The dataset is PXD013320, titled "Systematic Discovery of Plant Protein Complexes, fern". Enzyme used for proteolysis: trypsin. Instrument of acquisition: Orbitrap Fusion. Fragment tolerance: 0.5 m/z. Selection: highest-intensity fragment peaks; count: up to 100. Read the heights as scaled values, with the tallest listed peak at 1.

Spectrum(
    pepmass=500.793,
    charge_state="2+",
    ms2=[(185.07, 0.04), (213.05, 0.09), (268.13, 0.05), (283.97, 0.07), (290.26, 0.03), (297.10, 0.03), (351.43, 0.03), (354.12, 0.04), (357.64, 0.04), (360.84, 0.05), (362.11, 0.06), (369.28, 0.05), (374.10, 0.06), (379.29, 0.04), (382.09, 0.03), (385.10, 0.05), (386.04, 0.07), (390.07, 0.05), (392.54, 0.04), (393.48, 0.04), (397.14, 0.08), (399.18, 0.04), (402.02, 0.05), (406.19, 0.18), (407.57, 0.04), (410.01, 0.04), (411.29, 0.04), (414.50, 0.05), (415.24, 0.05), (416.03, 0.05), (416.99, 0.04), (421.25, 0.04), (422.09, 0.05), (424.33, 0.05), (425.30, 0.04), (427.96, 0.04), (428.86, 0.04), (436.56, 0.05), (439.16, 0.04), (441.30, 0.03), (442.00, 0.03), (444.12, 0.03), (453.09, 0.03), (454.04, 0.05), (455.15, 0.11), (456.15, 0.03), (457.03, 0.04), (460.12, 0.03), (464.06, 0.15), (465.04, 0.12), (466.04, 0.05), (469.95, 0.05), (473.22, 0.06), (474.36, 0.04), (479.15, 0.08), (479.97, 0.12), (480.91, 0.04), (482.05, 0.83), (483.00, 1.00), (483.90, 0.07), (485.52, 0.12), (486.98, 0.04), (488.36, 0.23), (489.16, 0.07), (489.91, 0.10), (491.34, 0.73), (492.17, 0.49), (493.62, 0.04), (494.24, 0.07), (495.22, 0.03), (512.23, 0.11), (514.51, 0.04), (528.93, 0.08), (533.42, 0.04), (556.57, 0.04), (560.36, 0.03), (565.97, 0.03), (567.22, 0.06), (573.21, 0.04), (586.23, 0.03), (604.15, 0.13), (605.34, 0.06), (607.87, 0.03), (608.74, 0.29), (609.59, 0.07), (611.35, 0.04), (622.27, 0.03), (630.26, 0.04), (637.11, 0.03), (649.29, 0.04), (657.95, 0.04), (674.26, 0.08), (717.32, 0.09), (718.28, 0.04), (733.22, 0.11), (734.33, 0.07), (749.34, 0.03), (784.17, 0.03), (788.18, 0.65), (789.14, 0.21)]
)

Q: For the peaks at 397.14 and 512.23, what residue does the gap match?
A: With a residue mass of 115.03, aspartate (D) matches the gap of 115.09.

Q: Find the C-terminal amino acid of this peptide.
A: Arginine, symbol R.

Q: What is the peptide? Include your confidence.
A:
#1 IVAIDVQSR | high

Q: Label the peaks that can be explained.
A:
- a2, 185.07
- b2, 213.05
- y3, 390.07
- b4, 397.14
- prec-H2O 2+, 491.34
- b5-H2O, 494.24
- b5-H2O 13C, 495.22
- b5, 512.23
- y5-H2O, 586.23
- y5, 604.15
- y5 13C, 605.34
- b6, 611.35
- y6, 717.32
- y6 13C, 718.28
- y7, 788.18
- y7 13C, 789.14

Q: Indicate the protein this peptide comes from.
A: 30S ribosomal protein S16, chloroplastic (KP509_04G024900, A0A8T2UTL8), residues 19 to 27 (other genes whose proteins hold it: 2).

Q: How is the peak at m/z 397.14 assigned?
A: The signal at m/z 397.14 corresponds to b4, namely the first 4 residues (IVAI), charge 1+.